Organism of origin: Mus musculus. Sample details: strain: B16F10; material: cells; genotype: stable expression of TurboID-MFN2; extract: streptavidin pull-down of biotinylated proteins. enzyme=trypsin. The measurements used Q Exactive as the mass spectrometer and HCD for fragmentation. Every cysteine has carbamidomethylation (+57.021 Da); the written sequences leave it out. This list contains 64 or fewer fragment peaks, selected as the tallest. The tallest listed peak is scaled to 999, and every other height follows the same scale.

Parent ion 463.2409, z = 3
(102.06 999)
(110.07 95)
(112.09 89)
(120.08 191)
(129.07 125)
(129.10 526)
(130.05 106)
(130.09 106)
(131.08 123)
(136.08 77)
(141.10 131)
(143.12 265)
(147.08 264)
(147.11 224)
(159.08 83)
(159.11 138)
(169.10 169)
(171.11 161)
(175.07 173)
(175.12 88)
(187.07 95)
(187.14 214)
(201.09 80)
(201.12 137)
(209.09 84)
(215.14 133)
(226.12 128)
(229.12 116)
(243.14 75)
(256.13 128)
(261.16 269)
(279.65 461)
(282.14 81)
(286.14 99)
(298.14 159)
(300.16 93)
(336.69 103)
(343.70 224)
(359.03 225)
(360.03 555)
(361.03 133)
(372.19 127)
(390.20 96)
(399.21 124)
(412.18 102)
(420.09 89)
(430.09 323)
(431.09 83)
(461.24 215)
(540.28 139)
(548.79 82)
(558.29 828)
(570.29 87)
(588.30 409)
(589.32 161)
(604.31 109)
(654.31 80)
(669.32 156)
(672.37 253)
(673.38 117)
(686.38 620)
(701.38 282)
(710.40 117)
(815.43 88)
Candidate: KSSVEGLEPAENK
Probability correct: 0.99
Mods: none
Calculated monoisotopic mass: 1386.6991 Da
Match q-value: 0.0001
Observed mass: 1386.701 Da
Order not fixed by the main ion series: K1-G6
Peak assignments: y1 147.11, y2 261.16, y2^2+ 131.08, y3 390.20, y4 461.24, y5 558.29, y5^2+ 279.65, b6 588.30, b7 701.38, y1-18 129.10, y1-17 130.09, y3-18 372.19, y5-18 540.28, y6-18 669.32, b3-17 286.14, b6-18 570.29, internal EGL-18 282.14, internal EPA 298.14, internal EGL 300.16, internal PAEN 412.18, E immonium 102.06